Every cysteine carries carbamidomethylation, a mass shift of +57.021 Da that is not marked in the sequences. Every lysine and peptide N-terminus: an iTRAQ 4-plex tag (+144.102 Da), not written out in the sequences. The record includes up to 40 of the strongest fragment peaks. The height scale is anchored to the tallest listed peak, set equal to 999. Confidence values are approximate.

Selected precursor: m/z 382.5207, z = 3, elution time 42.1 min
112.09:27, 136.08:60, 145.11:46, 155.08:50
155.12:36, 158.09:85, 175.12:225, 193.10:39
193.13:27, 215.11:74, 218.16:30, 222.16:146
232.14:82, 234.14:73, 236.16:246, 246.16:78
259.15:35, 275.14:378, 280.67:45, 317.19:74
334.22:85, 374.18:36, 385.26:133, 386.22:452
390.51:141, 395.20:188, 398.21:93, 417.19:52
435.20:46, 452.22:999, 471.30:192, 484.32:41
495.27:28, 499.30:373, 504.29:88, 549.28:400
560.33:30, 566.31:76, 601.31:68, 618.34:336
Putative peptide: TAS(+79.97)LPGYGR - confident
Modified residues: phosphorylation on S3
Chemical formula: C44[13C]3H77N13[15N]O17P
Monoisotopic mass: 1144.5400 Da
Mass error: +0.3 ppm
Explained intensity: 64%
Bonds covered: 7 of 8
From protein: Actin-binding LIM protein 1 (ABLIM1, O14639)
Taxon: Homo sapiens
Neutral mass: 1144.540 Da
Annotation:
ion	m/z
y4	452.22
b3-H3PO4	386.22
y5	549.28
y5 2+	275.14
b4-H3PO4	499.30
y1	175.12
y3	395.20
y1-NH3	158.09
y2	232.14
b1	246.16
b2	317.19
y2-NH3	215.11
imm. Y	136.08
int(PG)	155.08
whole tag	145.11
y4-NH3	435.20
a1	218.16
imm. R-NH3	112.09

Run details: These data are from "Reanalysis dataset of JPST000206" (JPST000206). Organism(s): Homo sapiens. Sample details: strain: HCT116; material: cells; extract: IMAC phosphopeptide enrichment; itraq mix: metastatic clone (116, 117) and non-metastatic parent clone (114, 115). The sample was digested using trypsin. Which instrument? LTQ Orbitrap Velos.